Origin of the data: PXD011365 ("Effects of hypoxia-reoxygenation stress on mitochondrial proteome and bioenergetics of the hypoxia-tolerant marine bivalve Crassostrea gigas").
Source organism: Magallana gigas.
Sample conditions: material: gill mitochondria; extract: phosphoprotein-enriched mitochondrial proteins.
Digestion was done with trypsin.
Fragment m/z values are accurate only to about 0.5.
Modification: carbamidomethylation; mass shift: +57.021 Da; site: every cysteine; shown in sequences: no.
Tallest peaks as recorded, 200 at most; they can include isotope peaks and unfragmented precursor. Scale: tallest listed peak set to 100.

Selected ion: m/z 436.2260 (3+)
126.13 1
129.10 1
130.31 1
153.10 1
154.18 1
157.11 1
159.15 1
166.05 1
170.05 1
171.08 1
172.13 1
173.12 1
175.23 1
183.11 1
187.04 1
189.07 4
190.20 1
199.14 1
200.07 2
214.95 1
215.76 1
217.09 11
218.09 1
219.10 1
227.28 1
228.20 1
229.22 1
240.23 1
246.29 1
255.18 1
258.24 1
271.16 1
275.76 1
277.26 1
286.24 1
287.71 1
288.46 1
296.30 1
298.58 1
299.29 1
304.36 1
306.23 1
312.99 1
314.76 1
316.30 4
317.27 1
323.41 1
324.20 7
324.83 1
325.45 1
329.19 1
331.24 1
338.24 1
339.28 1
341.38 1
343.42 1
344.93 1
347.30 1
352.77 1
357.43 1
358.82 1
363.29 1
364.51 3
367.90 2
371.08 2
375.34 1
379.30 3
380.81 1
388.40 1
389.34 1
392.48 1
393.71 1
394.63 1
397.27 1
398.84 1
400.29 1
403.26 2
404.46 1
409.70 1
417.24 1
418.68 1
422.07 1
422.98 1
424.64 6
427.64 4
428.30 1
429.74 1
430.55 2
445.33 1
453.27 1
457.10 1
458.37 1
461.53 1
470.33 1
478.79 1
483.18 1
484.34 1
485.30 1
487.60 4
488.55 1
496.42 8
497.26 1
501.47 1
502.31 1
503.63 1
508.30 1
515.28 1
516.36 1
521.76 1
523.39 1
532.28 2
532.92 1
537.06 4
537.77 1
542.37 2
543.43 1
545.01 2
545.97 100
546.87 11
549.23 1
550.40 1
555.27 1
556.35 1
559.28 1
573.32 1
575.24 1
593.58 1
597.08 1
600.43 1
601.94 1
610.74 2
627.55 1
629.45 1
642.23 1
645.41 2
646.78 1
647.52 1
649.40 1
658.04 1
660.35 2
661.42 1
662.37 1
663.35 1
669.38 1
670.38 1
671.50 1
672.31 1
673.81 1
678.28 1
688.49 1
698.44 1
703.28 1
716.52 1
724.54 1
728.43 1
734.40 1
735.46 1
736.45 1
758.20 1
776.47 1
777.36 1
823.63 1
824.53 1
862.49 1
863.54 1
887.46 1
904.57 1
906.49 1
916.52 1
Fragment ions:
324.20 y5++
496.42 y8++ +EKS
545.97 y9++ +V
364.51 y9+++
217.09 b2+ +SE
316.30 b3+ +V
379.30 b7++
532.28 y4-H2O+
537.06 y9-H2O++
189.07 a2+
430.55 precursor-H2O+++
Peptide candidates:
1) SEVEKSPFVER, secure, 99%
PTMs: none
Precursor mass error: -0.2 ppm
Share of listed intensity explained: 57%
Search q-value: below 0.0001
Observed mass: 1305.656 Da